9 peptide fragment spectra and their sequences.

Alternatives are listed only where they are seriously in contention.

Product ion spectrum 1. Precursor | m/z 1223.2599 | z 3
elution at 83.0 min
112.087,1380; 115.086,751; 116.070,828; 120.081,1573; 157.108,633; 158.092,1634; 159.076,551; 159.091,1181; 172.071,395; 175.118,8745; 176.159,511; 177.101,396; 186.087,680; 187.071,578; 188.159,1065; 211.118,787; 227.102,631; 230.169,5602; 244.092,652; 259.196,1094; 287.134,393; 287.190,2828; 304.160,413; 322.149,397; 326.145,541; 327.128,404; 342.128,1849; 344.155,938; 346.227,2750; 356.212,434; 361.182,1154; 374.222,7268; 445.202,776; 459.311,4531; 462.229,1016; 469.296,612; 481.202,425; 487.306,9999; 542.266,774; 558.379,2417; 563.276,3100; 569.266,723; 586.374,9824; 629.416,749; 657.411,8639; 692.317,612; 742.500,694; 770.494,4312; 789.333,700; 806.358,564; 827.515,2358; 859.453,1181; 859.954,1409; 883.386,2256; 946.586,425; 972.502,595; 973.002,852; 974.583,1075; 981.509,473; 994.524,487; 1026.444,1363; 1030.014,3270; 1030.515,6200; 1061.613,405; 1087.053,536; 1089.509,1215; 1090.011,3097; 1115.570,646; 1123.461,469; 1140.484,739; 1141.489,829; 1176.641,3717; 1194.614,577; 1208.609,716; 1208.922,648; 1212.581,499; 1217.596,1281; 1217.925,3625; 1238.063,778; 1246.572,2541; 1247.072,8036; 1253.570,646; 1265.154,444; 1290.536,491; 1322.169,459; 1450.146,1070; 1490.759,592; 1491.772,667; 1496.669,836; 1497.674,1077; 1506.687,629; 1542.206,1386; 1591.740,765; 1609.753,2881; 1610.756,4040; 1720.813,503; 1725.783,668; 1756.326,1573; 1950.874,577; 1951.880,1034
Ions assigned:
- y1 +R, 175.118
- y2 +E, 304.160
- y3 +G, 361.182
- y4 +T, 462.229
- y5 +T, 563.276
- y6 +E, 692.317
- y7 +N, 806.358
- y9 +GY, 1026.444
- y10 +N, 1140.484
- y11 +L, 1253.570
- y13 +GW, 1496.669
- y14 +I, 1609.753
- y17 +PED, 1950.874
- y19++ +AR, 1089.509
- y22++ +GQE, 1246.572
- b1 +(+229.16)-G, 287.190
- b2 +S, 374.222
- b3 +L, 487.306
- b4 +V, 586.374
- b5 +A, 657.411
- b6 +L, 770.494
- b7 +G, 827.515
- b8 +F, 974.583
- b9 +S, 1061.613
- b10 +D, 1176.641
- b13 +GQE, 1490.759
- b15++ +AR, 859.453
- b17++ +PE, 972.502
- b18++ +D, 1030.014
- y1-H2O, 157.108
- y1-NH3, 158.092
- y2-NH3, 287.134
- y3-NH3, 344.155
- y4-NH3, 445.202
- y7-NH3, 789.333
- y10-NH3, 1123.461
- y14-H2O, 1591.740
- y22-NH3++, 1238.063
- y27-NH3++, 1497.674
- b2-H2O, 356.212
- b3-H2O, 469.296
- a1, 259.196
- a2, 346.227
- a3, 459.311
- a4, 558.379
- a5, 629.416
- a6, 742.500
- a8, 946.586
- prec-NH3+++, 1217.596
- internal TG, 159.076
- internal NG, 172.071
- internal GQ, 186.087
- internal GE, 187.071
- internal PE, 227.102
- internal NE, 244.092
- internal PED, 342.128
- imm R-NH3, 112.087
- imm F, 120.081
- imm W, 159.091
- whole tag, 230.169
- b15++ iso1, 859.954
- b17++ iso1, 973.002
- b18++ iso1, 1030.515
- y19++ iso1, 1090.011
- y10 iso1, 1141.489
- prec-NH3+++ iso1, 1217.925
- b13 iso1, 1491.772
- y14 iso1, 1610.756
- y17 iso1, 1951.880
ID: (+229.16)-GSLVALGFSDGQEARPEDIGWLNGYNETTGER
P(correct): 99%
Could also be: none
Mods: a TMT 6/10/11-plex tag on the N-terminus
Theoretical neutral mass: 3666.7753 Da
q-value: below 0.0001

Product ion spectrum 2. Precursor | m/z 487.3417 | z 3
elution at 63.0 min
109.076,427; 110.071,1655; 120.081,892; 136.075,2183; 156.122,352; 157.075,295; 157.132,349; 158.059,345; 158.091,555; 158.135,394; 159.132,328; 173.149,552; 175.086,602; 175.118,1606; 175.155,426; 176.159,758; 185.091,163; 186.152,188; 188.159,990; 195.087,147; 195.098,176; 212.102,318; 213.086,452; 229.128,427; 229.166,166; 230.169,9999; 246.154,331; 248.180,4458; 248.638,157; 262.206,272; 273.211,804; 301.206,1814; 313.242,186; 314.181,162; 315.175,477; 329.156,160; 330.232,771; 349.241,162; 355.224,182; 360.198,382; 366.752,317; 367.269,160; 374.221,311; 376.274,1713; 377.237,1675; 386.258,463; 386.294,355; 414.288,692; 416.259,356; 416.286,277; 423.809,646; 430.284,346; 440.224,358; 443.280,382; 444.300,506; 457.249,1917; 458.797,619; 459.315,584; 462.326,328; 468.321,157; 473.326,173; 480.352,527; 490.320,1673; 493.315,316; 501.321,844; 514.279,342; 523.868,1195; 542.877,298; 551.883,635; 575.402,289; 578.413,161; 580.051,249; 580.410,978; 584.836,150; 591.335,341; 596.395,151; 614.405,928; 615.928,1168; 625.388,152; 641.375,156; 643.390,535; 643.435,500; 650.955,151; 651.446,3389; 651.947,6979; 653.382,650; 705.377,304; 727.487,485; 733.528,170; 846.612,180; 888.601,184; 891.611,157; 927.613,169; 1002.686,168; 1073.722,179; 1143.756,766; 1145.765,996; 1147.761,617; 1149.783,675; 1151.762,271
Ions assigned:
- y1 +K(+229.16), 376.274
- y2 +K(+229.16), 733.528
- y2++, 367.269
- y3 +L, 846.612
- y3++, 423.809
- y4++ +L, 480.352
- y5++ +S, 523.868
- y6++ +L, 580.410
- b1 +(+229.16)-A, 301.206
- b2 +L, 414.288
- b3 +S, 501.321
- b4 +L, 614.405
- b5 +L, 727.487
- b6++ +K(+229.16), 542.877
- b4-H2O, 596.395
- a1, 273.211
- a2, 386.294
- a3, 473.326
- whole tag, 230.169
ID: (+229.16)-ALSLLK(+229.16)K(+229.16)
P(correct): 99%
Could also be: none
Mods: a TMT 6/10/11-plex tag on the N-terminus, a TMT 6/10/11-plex tag on K6 and a TMT 6/10/11-plex tag on K7
Theoretical neutral mass: 1459.0106 Da
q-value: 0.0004

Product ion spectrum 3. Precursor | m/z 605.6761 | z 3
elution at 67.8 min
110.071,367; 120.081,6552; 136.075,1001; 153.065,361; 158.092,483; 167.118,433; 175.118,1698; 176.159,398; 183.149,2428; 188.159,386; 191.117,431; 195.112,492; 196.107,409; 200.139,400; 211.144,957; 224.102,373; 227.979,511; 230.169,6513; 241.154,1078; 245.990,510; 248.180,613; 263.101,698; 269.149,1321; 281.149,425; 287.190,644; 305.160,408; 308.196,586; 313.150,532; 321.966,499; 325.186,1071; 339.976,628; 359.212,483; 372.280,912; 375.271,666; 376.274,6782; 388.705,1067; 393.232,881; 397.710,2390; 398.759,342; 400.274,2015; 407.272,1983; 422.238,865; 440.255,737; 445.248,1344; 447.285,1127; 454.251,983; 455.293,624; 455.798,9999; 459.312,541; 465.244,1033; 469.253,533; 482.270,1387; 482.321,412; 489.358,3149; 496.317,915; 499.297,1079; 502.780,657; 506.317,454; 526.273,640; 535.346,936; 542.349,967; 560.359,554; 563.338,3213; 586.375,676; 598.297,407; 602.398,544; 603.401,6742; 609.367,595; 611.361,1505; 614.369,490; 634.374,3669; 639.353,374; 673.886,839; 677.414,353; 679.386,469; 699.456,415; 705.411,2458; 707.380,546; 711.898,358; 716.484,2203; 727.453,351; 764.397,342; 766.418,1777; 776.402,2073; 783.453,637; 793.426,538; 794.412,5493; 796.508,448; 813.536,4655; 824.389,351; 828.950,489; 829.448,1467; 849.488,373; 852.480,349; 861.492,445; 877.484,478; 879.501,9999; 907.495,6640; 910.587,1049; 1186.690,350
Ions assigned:
- y1 +R, 175.118
- y3 +FF, 469.253
- y4 +E, 598.297
- y6 +PE, 824.389
- y9++ +IQK(+229.16), 711.898
- b1 +(+229.16)-Y, 393.232
- b2 +I, 506.317
- b3 +Q, 634.374
- b4++ +K(+229.16), 496.317
- b6++ +PE, 609.367
- b7++ +E, 673.886
- y1-NH3, 158.092
- y2-NH3, 305.160
- imm F, 120.081
- imm Y, 136.075
- whole tag, 230.169
ID: (+229.16)-YIQK(+229.16)PEEFFR
P(correct): 90%
Could also be: none
Mods: a TMT 6/10/11-plex tag on the N-terminus and a TMT 6/10/11-plex tag on K4
Theoretical neutral mass: 1814.0133 Da
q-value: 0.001

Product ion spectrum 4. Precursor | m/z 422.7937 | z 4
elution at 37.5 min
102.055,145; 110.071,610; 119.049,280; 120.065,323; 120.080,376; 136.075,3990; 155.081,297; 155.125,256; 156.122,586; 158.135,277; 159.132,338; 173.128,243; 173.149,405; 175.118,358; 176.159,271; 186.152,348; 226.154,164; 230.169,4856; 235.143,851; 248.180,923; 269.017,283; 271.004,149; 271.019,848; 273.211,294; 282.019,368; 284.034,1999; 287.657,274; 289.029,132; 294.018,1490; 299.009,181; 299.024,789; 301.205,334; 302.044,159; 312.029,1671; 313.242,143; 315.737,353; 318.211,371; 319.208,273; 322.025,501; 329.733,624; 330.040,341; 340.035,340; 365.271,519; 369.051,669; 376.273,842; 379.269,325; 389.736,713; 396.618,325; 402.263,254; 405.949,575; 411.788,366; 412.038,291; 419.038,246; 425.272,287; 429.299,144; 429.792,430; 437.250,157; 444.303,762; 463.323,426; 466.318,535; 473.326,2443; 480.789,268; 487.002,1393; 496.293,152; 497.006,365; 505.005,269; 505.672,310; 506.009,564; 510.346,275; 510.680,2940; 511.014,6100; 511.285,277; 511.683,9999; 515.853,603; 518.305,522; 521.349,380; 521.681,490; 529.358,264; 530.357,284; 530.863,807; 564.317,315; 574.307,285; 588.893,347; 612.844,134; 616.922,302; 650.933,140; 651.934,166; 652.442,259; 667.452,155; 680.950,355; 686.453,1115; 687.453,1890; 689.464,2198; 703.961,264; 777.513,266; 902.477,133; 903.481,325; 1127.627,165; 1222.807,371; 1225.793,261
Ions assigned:
- y1 +K(+229.16), 376.273
- y2 +P, 473.326
- y4++ +TK(+229.16), 466.318
- y5++ +V, 515.853
- y6+++ +K(+229.16), 463.323
- b1 +(+229.16)-A, 301.205
- b2++ +K(+229.16), 329.733
- b3++ +V, 379.269
- b4++ +T, 429.792
- b5+++ +K(+229.16), 405.949
- a1, 273.211
- whole tag, 230.169
ID: (+229.16)-AK(+229.16)VTK(+229.16)PK(+229.16)
P(correct): 85%
Could also be: none
Mods: a TMT 6/10/11-plex tag on the N-terminus, a TMT 6/10/11-plex tag on K2, a TMT 6/10/11-plex tag on K5 and a TMT 6/10/11-plex tag on K7
Theoretical neutral mass: 1687.1532 Da
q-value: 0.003

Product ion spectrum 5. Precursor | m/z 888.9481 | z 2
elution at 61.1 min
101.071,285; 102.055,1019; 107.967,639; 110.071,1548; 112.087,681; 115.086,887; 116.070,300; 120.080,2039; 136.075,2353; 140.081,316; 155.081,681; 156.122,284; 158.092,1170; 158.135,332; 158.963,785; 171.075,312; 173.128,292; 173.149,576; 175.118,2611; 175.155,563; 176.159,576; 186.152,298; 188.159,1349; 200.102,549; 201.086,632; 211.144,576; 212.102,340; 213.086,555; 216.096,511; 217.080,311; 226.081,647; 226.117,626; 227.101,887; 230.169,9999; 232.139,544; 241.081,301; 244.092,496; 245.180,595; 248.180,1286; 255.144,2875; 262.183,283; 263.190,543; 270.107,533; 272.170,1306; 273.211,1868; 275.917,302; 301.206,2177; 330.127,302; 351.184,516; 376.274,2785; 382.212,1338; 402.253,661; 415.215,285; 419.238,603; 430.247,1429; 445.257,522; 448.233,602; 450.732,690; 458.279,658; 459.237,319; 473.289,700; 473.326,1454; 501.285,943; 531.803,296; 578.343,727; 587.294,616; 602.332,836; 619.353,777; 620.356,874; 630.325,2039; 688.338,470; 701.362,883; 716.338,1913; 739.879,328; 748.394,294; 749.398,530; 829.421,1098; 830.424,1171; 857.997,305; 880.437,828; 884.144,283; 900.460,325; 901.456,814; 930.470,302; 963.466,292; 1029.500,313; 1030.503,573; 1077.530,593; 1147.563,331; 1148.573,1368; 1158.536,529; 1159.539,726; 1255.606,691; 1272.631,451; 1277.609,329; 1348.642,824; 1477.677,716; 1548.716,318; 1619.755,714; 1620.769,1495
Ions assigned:
- y1 +R, 175.118
- y2 +P, 272.170
- y3 +F, 419.238
- y5 +LS, 619.353
- y6 +E, 748.394
- y10, 1147.563
- b1 +(+229.16)-A, 301.206
- b2 +E, 430.247
- b3 +A, 501.285
- b4 +E, 630.325
- b5 +A, 701.362
- b6 +Q, 829.421
- b7 +A, 900.460
- b8 +E, 1029.500
- b9 +E, 1158.536
- y1-NH3, 158.092
- y2-NH3, 255.144
- y5-NH3, 602.332
- y8-H2O, 930.470
- a1, 273.211
- a2, 402.253
- a3, 473.289
- prec-NH3++, 880.437
- internal EAE, 330.127
- imm Q, 101.071
- imm E, 102.055
- imm R-NH3, 112.087
- imm F, 120.080
- whole tag, 230.169
- b6 iso1, 830.424
- b9 iso1, 1159.539
ID: (+229.16)-AEAEAQAEELSFPR
P(correct): 99%
Could also be: none
Mods: a TMT 6/10/11-plex tag on the N-terminus
Theoretical neutral mass: 1775.8893 Da
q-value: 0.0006

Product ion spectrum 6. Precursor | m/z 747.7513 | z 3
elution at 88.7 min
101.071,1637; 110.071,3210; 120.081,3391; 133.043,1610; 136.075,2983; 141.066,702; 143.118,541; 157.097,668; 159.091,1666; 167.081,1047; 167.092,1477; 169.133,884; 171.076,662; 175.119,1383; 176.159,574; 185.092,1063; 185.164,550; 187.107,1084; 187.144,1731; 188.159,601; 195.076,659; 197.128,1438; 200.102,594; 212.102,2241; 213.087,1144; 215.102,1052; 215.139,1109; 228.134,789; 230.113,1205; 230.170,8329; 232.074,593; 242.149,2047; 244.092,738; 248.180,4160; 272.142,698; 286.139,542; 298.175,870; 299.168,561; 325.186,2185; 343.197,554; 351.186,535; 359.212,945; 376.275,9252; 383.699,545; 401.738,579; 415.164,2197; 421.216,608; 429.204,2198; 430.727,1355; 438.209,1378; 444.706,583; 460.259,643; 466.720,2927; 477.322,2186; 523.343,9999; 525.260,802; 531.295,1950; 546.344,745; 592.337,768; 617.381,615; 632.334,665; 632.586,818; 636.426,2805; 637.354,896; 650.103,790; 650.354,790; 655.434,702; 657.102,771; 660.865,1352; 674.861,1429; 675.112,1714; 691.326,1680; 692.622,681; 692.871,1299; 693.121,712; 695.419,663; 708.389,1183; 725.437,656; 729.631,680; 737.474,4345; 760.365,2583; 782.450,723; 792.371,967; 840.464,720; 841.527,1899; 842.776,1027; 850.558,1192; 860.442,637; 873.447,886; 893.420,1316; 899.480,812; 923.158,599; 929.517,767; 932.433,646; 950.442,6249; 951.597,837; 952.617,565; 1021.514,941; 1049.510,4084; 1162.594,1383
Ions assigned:
- y1 +K(+229.16), 376.275
- y2 +F, 523.343
- y3 +L, 636.426
- y4 +T, 737.474
- y5 +L, 850.558
- y6 +T, 951.597
- b1 +(+229.16)-E, 359.212
- b2 +T, 460.259
- b3 +A, 531.295
- b4 +C(+57.02), 691.326
- b5 +T, 792.371
- b6 +T, 893.420
- b7 +G, 950.442
- b8 +V, 1049.510
- b9 +L, 1162.594
- b7-H2O, 932.433
- a8, 1021.514
- internal LQT-H2O, 325.186
- internal LQT, 343.197
- imm Q, 101.071
- imm F, 120.081
- imm C(cam), 133.043
- whole tag, 230.170
ID: (+229.16)-ETAC(+57.02)TTGVLQTLTLFK(+229.16)
P(correct): 99%
Could also be: none
Mods: a TMT 6/10/11-plex tag on the N-terminus, carbamidomethylation on C4 and a TMT 6/10/11-plex tag on K16
Theoretical neutral mass: 2240.2492 Da
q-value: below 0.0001

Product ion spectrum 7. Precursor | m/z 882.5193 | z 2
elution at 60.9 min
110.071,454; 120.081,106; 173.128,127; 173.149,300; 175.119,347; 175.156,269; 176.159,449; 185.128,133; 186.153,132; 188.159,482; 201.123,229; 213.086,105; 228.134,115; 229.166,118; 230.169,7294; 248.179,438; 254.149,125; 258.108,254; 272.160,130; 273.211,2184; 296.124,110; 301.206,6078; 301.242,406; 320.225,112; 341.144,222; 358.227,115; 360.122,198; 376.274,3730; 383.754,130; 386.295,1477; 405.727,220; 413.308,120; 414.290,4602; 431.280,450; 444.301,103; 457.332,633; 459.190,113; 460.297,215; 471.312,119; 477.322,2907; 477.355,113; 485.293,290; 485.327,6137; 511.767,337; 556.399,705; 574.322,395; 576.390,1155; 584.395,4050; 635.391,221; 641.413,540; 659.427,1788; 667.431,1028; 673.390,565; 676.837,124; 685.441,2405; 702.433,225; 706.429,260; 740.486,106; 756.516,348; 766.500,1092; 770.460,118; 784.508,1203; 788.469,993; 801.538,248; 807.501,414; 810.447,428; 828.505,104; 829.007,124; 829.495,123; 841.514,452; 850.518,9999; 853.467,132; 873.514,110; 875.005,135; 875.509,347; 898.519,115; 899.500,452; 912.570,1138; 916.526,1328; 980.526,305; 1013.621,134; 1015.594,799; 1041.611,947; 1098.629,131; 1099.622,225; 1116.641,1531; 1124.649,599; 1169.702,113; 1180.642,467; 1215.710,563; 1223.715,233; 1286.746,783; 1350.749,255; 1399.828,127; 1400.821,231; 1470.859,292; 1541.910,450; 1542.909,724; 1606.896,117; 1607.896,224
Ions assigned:
- y1 +K(+229.16), 376.274
- y2 +T, 477.322
- y3 +V, 576.390
- y6 +QEM(+15.99), 980.526
- y8 +TV, 1180.642
- y10 +AV, 1350.749
- b1 +(+229.16)-A, 301.206
- b2 +I, 414.290
- b3 +A, 485.327
- b4 +V, 584.395
- b5 +T, 685.441
- b6 +V, 784.508
- b7 +Q, 912.570
- b8 +E, 1041.611
- y2-NH3, 460.297
- y4-CH4SO, 659.427
- y5-CH4SO, 788.469
- y6-CH4SO, 916.526
- y7-CH4SO, 1015.594
- y8-CH4SO, 1116.641
- y9-CH4SO, 1215.710
- y10-CH4SO, 1286.746
- y11-CH4SO, 1399.828
- b5-H2O, 667.431
- b6-H2O, 766.500
- b9-CH4SO, 1124.649
- b10-CH4SO, 1223.715
- a1, 273.211
- a2, 386.295
- a3, 457.332
- a4, 556.399
- a6, 756.516
- a8, 1013.621
- prec-CH4SO++, 850.518
- prec-H2O++, 873.514
- internal VT-CO, 173.128
- internal IA, 185.128
- internal VT, 201.123
- internal VQ, 228.134
- internal AVT-H2O, 254.149
- internal QE, 258.108
- internal AVT, 272.160
- whole tag, 230.169
ID: (+229.16)-AIAVTVQEM(+15.99)VTK(+229.16)
P(correct): 99%
Could also be: none
Mods: a TMT 6/10/11-plex tag on the N-terminus, oxidation on M9 and a TMT 6/10/11-plex tag on K12
Theoretical neutral mass: 1763.0269 Da
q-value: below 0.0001

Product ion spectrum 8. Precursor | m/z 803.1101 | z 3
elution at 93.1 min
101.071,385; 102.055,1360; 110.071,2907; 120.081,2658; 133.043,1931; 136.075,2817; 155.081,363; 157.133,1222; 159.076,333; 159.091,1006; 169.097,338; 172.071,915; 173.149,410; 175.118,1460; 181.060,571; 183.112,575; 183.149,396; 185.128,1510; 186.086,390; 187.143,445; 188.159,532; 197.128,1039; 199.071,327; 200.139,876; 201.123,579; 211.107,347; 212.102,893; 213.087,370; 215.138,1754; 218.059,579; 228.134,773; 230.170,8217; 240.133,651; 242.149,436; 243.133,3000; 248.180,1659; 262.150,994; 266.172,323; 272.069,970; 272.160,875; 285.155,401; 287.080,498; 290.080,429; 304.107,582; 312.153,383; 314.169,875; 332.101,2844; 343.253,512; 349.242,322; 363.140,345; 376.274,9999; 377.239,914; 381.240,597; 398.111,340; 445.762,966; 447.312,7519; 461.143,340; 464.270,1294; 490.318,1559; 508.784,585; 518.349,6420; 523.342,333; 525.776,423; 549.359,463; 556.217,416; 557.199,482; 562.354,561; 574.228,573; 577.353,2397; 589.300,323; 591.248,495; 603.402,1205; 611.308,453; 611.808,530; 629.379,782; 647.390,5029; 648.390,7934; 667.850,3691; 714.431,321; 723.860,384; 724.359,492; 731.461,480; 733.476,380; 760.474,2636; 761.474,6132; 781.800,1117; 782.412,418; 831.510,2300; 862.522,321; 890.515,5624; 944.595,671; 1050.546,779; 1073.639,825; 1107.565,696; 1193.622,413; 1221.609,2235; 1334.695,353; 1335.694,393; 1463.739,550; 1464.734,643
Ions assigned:
- y1 +K(+229.16), 376.274
- y2 +A, 447.312
- y3 +A, 518.349
- y4 +E, 647.390
- y5 +L, 760.474
- y6 +A, 831.510
- y7 +I, 944.595
- y8 +E, 1073.639
- b1 +(+229.16)-F, 377.239
- b2 +S, 464.270
- b3 +L, 577.353
- b4 +A, 648.390
- b5 +L, 761.474
- b6 +E, 890.515
- b7 +C(+57.02), 1050.546
- b8 +G, 1107.565
- b9 +N, 1221.609
- b10 +I, 1334.695
- b11 +E, 1463.739
- y4-H2O, 629.379
- a1, 349.242
- a3, 549.359
- a5, 733.476
- a6, 862.522
- a9, 1193.622
- internal LA-CO, 157.133
- internal GN, 172.071
- internal SL-H2O, 183.112
- internal LA, 185.128
- internal NI-CO, 200.139
- internal SL, 201.123
- internal LE-CO, 215.138
- internal C(+57.02)G, 218.059
- internal NI, 228.134
- internal LE, 243.133
- internal EC(+57.02)-H2O, 272.069
- internal SLA, 272.160
- internal GNI, 285.155
- internal EC(+57.02), 290.080
- internal ALE, 314.169
- internal C(+57.02)GN, 332.101
- internal EC(+57.02)GN, 461.143
- imm E, 102.055
- imm F, 120.081
- imm C(cam), 133.043
- whole tag, 230.170
- b10 iso1, 1335.694
- b11 iso1, 1464.734
ID: (+229.16)-FSLALEC(+57.02)GNIEIALEAAK(+229.16)
P(correct): 99%
Could also be: none
Mods: a TMT 6/10/11-plex tag on the N-terminus, carbamidomethylation on C7 and a TMT 6/10/11-plex tag on K18
Theoretical neutral mass: 2406.3234 Da
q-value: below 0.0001

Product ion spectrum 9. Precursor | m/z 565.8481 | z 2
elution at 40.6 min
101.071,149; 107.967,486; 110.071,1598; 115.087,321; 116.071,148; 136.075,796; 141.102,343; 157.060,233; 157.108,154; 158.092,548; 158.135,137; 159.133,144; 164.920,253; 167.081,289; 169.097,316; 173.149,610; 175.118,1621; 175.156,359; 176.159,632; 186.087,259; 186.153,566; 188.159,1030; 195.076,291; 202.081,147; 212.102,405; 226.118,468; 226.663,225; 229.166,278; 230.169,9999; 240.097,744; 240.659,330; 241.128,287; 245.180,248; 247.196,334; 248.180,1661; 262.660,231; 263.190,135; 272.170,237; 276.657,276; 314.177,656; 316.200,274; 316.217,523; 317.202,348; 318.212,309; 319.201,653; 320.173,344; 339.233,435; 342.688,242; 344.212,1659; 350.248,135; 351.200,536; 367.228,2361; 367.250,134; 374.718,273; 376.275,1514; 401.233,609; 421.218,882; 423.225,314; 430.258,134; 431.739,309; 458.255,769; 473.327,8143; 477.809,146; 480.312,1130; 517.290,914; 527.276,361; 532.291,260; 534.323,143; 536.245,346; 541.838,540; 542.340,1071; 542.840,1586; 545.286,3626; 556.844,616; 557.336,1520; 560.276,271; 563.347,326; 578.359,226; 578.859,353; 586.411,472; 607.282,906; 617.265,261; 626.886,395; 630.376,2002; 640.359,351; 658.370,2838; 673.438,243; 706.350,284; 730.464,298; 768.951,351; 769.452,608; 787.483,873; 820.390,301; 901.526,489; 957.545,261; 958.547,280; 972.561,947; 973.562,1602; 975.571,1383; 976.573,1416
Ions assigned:
- y1 +K(+229.16), 376.275
- y2 +P, 473.327
- y3 +I, 586.411
- y4 +S, 673.438
- y5 +G, 730.464
- y6 +G, 787.483
- b1 +(+229.16)-N, 344.212
- b2 +G, 401.233
- b3 +G, 458.255
- b4 +S, 545.286
- b5 +I, 658.370
- b4-H2O, 527.276
- b5-H2O, 640.359
- a1, 316.217
- a3, 430.258
- a4, 517.290
- a5, 630.376
- prec-H2O++, 556.844
- prec-NH3++, 557.336
- internal GGS, 202.081
- whole tag, 230.169
ID: (+229.16)-NGGSIPK(+229.16)
P(correct): 99%
Could also be: none
Mods: a TMT 6/10/11-plex tag on the N-terminus and a TMT 6/10/11-plex tag on K7
Theoretical neutral mass: 1129.6861 Da
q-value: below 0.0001

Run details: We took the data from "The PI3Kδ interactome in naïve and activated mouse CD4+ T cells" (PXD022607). Sample organism: Mus musculus. Digestion protease: trypsin. How were the spectra acquired? On Q Exactive Plus, using HCD.